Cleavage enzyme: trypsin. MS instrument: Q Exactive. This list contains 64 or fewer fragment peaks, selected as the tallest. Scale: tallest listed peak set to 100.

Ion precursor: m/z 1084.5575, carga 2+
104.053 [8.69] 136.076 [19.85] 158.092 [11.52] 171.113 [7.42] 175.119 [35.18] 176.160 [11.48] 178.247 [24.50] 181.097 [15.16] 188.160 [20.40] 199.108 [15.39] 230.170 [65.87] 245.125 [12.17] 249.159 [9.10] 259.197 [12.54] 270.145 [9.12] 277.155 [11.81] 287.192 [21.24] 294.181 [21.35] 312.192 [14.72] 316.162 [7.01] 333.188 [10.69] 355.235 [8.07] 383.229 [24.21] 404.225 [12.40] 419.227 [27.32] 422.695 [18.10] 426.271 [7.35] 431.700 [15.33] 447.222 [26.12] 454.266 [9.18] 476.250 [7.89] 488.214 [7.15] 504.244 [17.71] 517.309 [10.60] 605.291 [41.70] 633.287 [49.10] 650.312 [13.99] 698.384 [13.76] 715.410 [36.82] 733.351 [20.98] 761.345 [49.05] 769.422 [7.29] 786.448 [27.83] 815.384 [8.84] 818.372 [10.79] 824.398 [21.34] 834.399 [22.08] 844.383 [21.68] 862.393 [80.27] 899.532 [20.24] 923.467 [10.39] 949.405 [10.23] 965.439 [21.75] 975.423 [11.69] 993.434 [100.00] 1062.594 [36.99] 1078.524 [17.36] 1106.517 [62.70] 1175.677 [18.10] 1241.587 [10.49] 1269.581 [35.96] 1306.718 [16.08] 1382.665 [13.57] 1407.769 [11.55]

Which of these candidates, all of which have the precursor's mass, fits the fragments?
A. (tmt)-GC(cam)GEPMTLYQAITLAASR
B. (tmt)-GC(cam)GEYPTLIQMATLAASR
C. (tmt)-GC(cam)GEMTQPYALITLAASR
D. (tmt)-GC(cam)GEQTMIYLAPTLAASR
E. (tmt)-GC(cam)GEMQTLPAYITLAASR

Chosen: D ((tmt)-GC(cam)GEQTMIYLAPTLAASR). Matched fragment ions of the b and y series: 8 for A, 8 for B, 10 for C, 21 for D and 12 for E.

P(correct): 99%
Assignments: Imm-M 104.053, Imm-Y 136.076, y1-NH3+ 158.092, int PT-CO 171.113, y1+ 175.119, int PT-H2O 181.097, int PT 199.108, whole tag 230.170, y2-NH3+ 245.125, int IY-CO 249.159, a1+ 259.197, int APT 270.145, int IY 277.155, b1+ 287.192, int PTL-H2O 294.181, int PTL 312.192, y3-NH3+ 316.162, y3+ 333.188, int LAPT 383.229, y4+ 404.225, a2+ 419.227, b2+ 447.222, int PTLAA 454.266, a3+ 476.250, b3+ 504.244, y5+ 517.309, a4+ 605.291, b4+ 633.287, y7-NH3+ 698.384, y7+ 715.410, a5+ 733.351, b5+ 761.345, y8-NH3+ 769.422, y8+ 786.448, a6+ 834.399, b6-H2O+ 844.383, b6+ 862.393, y9+ 899.532, a7+ 965.439, b7-H2O+ 975.423, b7+ 993.434, y10+ 1062.594, a8+ 1078.524, b8+ 1106.517, y11+ 1175.677, a9+ 1241.587, b9+ 1269.581, y12+ 1306.718, b10+ 1382.665, y13+ 1407.769